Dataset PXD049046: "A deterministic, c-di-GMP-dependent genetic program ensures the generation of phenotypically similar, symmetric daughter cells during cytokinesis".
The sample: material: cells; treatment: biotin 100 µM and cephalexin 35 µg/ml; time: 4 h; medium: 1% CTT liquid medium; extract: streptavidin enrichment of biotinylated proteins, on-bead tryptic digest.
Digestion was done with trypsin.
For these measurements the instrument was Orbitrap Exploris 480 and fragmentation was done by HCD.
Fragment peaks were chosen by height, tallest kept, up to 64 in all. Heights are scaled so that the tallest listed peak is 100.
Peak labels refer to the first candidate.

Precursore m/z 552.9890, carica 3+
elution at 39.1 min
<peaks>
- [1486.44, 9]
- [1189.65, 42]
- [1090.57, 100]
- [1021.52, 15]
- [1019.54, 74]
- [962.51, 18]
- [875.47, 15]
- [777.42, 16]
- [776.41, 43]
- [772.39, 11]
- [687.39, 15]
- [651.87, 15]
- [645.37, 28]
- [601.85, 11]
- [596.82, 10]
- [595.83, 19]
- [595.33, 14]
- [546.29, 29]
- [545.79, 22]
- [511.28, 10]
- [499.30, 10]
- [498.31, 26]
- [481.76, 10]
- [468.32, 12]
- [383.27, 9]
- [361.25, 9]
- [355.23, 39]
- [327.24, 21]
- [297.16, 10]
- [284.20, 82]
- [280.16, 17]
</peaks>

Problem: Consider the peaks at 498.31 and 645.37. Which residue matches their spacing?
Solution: The step is 147.06; phenylalanine (F) has residue mass 147.07 and matches it.

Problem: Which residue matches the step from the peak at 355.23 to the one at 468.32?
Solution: A gap of 113.09 fits leucine or isoleucine (L/I), residue mass 113.08.

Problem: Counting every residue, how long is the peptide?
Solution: 16 residues.

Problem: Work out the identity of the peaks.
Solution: y3 +LTK (361.25), y4 +H (498.31), y5 +F (645.37), y6 +M (776.41), y8 +SV (962.51), y8++ (481.76), y9 +G (1019.54), y10 +A (1090.57), y10++ (545.79), y11 +V (1189.65), y12++ +L (651.87), y13++ +A (687.39), b3 +LAV (284.20), b4 +A (355.23), b5 +L (468.32), a4 (327.24), internal VALV (383.27), y10++ isotope (546.29)

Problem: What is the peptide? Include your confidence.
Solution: LAVALVAGSVMFHLTK
Estimated probability: 0.99

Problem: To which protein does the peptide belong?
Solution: DUF1751 domain-containing protein (HNV28_09180, A0A7Y4IG25), residues 26 to 41 (other genes whose proteins hold it: 1).

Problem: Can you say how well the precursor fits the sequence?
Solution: The m/z calculates to 552.9884, so the error is +1.1 ppm.

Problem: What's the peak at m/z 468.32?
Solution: What appears at m/z 468.32 is b5, namely the first 5 residues (LAVAL), charge 1+.